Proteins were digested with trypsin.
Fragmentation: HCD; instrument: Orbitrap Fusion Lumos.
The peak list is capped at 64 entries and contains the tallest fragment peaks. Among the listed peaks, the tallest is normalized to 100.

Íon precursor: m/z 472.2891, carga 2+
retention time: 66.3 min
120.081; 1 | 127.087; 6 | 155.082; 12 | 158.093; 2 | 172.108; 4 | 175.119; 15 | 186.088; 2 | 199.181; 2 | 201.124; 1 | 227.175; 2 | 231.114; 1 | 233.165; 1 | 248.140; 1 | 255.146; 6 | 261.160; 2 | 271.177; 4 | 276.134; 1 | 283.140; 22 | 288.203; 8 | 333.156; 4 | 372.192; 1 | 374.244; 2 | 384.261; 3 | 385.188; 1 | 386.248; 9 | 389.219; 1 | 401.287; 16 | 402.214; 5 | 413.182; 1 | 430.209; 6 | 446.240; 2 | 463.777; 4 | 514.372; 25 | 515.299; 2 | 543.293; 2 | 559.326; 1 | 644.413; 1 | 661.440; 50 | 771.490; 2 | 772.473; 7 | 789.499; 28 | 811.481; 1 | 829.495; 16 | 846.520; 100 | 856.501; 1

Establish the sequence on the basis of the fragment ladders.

The precursor's neutral mass is 942.564 Da, given m/z 472.2891 and charge 2+.

y ladder, starting at 19.018 for water plus a proton, read from the C-terminus:
y1 175.119: +156.101 = R
y2 288.203: +113.084 = L/I
y3 401.287: +113.084 = L/I
y4 514.372: +113.085 = L/I
y5 661.440: +147.068 = F
y6 789.499: +128.059 = Q
y7 846.520: +57.021 = G
Gap from the last y ion to MH+: 97.05 = P

b series, N-terminal residue first, counted from a proton (1.007):
b2 155.082: +154.075 = perhaps G + P (order unknown)
b3 283.140: +128.058 = Q
b4 430.209: +147.069 = F
b5 543.293: +113.084 = L/I
From the end of the b ladder to the whole peptide (MH+, less water): 382.27 = a gap (residues unknown)

Record: peptide PGQFIILR, matched; mass 942.565 Da, calculated. Note that the steps do not separate L from I.

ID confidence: near certain
Ion assignments:
m/z 846.520: y_7+
m/z 661.440: y_5+
m/z 789.499: y_6+
m/z 514.372: y_4+
m/z 283.140: b_3+
m/z 401.287: y_3+
m/z 829.495: y_7-NH3+
m/z 175.119: y_1+
m/z 155.082: b_2+
m/z 288.203: y_2+
m/z 772.473: y_6-NH3+
m/z 430.209: b_4+
m/z 255.146: a_3+
m/z 127.087: a_2+
m/z 402.214: a_4+
m/z 463.777: prec-NH3++
m/z 271.177: y_2-NH3+
m/z 333.156: int. GQF
m/z 384.261: y_3-NH3+
m/z 543.293: b_5+
m/z 446.240: int. GQFI
m/z 261.160: int. FI
m/z 186.088: int. GQ
m/z 515.299: a_5+
m/z 227.175: int. II
m/z 199.181: int. II-CO
m/z 374.244: int. FII
m/z 158.093: y_1-NH3+
m/z 413.182: b_4-NH3+
m/z 248.140: int. QF-CO
m/z 389.219: int. QFI
m/z 233.165: int. FI-CO
m/z 644.413: y_5-NH3+
m/z 276.134: int. QF
m/z 120.081: imm. F